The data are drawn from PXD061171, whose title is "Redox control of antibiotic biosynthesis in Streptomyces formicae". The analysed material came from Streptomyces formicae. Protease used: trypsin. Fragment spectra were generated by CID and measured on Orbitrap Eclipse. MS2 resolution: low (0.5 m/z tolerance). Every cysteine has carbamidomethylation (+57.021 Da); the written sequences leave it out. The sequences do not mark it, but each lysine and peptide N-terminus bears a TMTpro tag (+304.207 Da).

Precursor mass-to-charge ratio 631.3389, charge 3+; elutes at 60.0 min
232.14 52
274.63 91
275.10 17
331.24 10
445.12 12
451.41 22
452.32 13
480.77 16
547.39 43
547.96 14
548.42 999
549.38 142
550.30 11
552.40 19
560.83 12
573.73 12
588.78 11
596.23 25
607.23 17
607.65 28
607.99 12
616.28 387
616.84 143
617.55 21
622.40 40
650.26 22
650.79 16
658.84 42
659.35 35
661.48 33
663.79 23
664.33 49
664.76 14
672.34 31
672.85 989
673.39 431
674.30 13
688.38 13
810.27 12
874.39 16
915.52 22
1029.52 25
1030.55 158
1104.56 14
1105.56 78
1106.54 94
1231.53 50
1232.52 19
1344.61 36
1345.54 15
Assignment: GYYGEDNQIPK
Posterior probability: 99%
Molecular formula: C73[13C]14H132N16[15N]4O26; Monoisotopic mass: 1890.9973 Da; Precursor mass error: -1.3 ppm; Intensity explained: 64%; Organism: Streptomyces formicae
Matched peaks: {"y2+": 548.42, "b9++": 672.85, "b8++": 616.28, "y2+ 13C": 549.38, "y2++": 274.63, "b8+": 1231.53, "b9+": 1344.61, "y3+": 661.48, "b9-H2O++": 663.79, "y1+": 451.41, "b8+ 13C": 1232.52, "b9+ 13C": 1345.54, "b3+": 688.38}